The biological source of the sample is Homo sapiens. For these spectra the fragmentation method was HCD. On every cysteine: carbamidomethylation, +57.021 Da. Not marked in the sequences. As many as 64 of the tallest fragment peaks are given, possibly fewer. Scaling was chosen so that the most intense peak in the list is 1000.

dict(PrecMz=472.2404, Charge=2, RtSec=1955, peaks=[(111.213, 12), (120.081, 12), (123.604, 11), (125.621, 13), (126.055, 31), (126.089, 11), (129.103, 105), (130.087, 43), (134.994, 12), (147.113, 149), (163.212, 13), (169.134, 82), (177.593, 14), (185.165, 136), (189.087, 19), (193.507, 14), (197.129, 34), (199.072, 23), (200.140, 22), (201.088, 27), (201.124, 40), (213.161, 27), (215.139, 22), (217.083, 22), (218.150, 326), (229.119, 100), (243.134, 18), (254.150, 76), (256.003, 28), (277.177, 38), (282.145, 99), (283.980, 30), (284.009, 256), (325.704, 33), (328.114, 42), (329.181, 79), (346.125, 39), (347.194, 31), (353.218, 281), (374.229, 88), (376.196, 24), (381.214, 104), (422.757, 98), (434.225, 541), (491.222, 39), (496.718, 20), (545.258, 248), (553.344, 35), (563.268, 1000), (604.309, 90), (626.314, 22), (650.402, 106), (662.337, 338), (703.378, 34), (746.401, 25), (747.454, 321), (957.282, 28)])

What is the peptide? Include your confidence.
1. [Gln->pyro-Glu]-QGLVESEAK 99%

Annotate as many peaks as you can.
129.10 -> y1-H2O, 130.09 -> y1-NH3, 147.11 -> y1, 185.17 -> int LV-CO, 189.09 -> int ES-CO, 199.07 -> int ES-H2O, 200.14 -> y2-H2O, 201.09 -> int EA, 201.12 -> y2-NH3, 213.16 -> int LV, 217.08 -> int ES, 218.15 -> y2, 229.12 -> int VE, 254.15 -> a3, 282.15 -> b3, 328.11 -> int ESE-H2O, 329.18 -> y3-H2O, 346.13 -> int ESE, 347.19 -> y3, 353.22 -> a4, 381.21 -> b4, 434.23 -> y4, 545.26 -> y5-H2O, 563.27 -> y5, 662.34 -> y6

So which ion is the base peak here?
The ion at m/z 563.268 is y5, corresponding to the last 5 residues (ESEAK), charge 1+.

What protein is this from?
Zinc finger protein 410 (ZNF410, Q86VK4), residues 26 to 34.

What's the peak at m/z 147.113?
m/z 147.113 is due to y1, that is, the last residue (K), charge 1+.

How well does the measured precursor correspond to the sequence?
The calculated m/z equals 472.2402; accordingly, the error equals +0.4 ppm.